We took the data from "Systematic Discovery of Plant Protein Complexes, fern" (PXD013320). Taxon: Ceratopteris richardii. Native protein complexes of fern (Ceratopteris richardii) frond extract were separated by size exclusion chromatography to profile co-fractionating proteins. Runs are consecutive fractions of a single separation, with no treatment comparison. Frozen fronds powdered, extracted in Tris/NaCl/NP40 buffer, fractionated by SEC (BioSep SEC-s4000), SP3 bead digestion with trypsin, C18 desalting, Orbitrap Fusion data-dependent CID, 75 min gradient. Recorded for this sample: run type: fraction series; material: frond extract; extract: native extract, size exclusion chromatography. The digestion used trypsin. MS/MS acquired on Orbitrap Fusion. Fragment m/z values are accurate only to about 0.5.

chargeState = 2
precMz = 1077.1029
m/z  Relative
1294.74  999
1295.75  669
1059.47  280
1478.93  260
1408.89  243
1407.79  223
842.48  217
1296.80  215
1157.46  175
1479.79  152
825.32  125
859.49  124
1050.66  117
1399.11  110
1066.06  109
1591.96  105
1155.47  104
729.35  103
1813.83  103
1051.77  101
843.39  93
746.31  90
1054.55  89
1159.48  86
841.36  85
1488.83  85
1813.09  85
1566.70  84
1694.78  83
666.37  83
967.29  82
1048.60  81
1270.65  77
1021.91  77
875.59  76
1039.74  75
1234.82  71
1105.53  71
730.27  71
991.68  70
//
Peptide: NSFVNLALPLFSIAEPVPPK
How sure: 0.90
Modifications: none; Mass error: -0.9 ppm; Intensity explained: 57%; From protein: E1 ubiquitin-activating enzyme (KP509_01G093700, A0A8T2VIT2); Residues: 936-955; Protein's organism: Ceratopteris richardii; Residues the ladder does not order: N1-N5, P9-A14, E15-V17, P18-K20
Peak annotations:
y12: 1294.74
y12 isotope: 1295.75
y14: 1478.93
y13 isotope: 1408.89
y13: 1407.79
b8-NH3: 842.48
y14 isotope: 1479.79
b8: 859.49
y15: 1591.96
b7-NH3: 729.35
b8-NH3 isotope: 843.39
b7: 746.31
b8-H2O: 841.36
b17: 1813.09
y6: 666.37